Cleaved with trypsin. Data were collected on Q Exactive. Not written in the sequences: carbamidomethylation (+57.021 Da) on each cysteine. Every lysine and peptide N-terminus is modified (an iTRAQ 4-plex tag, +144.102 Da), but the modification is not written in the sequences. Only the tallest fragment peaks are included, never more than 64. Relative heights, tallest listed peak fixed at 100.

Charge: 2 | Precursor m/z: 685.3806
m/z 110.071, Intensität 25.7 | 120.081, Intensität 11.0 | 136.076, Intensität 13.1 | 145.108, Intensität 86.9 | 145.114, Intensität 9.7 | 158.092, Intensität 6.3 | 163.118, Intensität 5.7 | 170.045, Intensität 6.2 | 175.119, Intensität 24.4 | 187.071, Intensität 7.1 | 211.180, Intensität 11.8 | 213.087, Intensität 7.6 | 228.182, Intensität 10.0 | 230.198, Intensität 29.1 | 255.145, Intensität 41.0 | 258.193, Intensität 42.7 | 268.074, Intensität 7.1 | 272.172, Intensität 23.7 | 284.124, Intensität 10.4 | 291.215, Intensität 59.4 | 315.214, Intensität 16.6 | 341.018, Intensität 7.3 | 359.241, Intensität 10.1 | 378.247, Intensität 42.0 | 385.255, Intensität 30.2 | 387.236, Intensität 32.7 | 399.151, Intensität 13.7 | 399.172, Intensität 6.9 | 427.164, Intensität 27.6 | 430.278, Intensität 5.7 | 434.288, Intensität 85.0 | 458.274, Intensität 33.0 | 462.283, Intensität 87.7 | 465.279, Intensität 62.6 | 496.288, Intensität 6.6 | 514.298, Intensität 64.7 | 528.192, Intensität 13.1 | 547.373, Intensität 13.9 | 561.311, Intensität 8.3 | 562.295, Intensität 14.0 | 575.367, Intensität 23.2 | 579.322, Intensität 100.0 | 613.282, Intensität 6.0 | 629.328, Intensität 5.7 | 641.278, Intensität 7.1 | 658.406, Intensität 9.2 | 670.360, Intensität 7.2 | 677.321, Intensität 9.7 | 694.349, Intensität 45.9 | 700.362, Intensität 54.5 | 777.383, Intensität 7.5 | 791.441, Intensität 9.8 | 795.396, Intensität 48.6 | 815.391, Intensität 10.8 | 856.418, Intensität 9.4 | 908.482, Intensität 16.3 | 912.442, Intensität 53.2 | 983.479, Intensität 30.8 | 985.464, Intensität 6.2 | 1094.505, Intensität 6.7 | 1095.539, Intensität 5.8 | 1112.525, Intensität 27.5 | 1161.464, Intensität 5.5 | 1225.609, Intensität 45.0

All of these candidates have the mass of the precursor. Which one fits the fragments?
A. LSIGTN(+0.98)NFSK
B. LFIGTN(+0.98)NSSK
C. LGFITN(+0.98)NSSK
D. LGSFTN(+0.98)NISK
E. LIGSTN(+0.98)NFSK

Answer: C (LGFITN(+0.98)NSSK). In terms of matched b and y ions, the counts are 4 for A, 9 for B, 12 for C, 4 for D and 3 for E.

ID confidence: secure
Peak labels:
579.32 → y4
462.28 → b3
145.11 → cleaved tag
434.29 → a3
465.28 → y3
291.22 → y1
795.40 → y6
694.35 → y5
258.19 → b1
378.25 → y2
230.20 → a1
575.37 → b4
315.21 → b2
908.48 → y7
562.30 → y4-NH3
547.37 → a4
120.08 → immonium F
791.44 → b6
677.32 → y5-NH3
658.41 → b5-H2O
561.31 → y4-H2O
777.38 → y6-H2O
1095.54 → y9-NH3